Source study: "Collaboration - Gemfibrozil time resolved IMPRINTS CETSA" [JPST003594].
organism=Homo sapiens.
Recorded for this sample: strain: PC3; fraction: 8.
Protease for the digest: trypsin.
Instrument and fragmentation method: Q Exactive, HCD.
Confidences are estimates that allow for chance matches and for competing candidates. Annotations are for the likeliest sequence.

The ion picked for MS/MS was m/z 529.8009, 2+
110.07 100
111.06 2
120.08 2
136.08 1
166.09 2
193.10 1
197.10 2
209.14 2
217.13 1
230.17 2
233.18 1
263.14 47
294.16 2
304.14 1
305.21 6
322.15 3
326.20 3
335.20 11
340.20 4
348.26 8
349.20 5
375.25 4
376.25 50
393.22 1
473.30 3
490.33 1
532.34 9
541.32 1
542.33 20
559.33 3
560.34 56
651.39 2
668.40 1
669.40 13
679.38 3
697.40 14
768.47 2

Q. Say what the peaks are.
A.
| m/z | ion |
|---|---|
| 166.09 | y1 +F |
| 263.14 | y2 +P |
| 376.25 | b1 +[TMTpro]-A |
| 473.30 | b2 +P |
| 560.34 | b3 +S |
| 697.40 | b4 +H |
| 349.20 | b4^2 |
| 542.33 | b3-18 |
| 679.38 | b4-18 |
| 340.20 | b4-18^2 |
| 348.26 | a1 |
| 532.34 | a3 |
| 669.40 | a4 |
| 304.14 | internal-PSH-18 |
| 322.15 | internal-PSH |
| 110.07 | imm(H) |
| 120.08 | imm(F) |
| 305.21 | cleaved tag |

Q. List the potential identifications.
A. [TMTpro]-APSHVPF
How sure: 98%
Could also be: none

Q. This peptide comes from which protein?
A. Apoptosis-inducing factor 1, mitochondrial (AIFM1, O95831), residues 128 to 134.

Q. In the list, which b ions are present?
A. b1, b2, b3 and b4.